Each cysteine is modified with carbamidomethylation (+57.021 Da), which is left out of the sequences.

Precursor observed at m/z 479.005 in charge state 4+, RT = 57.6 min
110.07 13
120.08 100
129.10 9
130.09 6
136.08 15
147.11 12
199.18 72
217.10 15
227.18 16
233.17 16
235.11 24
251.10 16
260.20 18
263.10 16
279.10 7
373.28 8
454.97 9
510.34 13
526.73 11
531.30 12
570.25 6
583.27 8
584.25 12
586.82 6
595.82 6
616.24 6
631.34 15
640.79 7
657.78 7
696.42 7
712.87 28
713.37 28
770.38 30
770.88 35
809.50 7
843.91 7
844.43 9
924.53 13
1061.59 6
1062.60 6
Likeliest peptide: LLFDYAEHDLWHIIK
How sure: very strong, 99%
Competing matches: none in contention
Molecular formula: C93H133N21O23; Calculated monoisotopic mass: 1911.9883 Da; Bonds covered: 13 of 14; Measured neutral mass: 1911.991 Da
Peak assignments: 147.11 y1; 260.20 y2; 373.28 y3; 510.34 y4; 696.42 y5; 809.50 y6; 924.53 y7; 1061.59 y8; 531.30 y8^2; 595.82 y9^2; 631.34 y10^2; 712.87 y11^2; 770.38 y12^2; 843.91 y13^2; 227.18 b2; 129.10 y1-18; 130.09 y1-17; 586.82 y9-18^2; 199.18 a2; 235.11 YA internal; 251.10 DY-28 internal; 263.10 FD internal; 279.10 DY internal; 110.07 H immonium; 120.08 F immonium; 136.08 Y immonium; 713.37 y11^2 13C; 770.88 y12^2 13C; 1062.60 y8 13C

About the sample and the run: Sample species: Homo sapiens. Peptides were fragmented with HCD.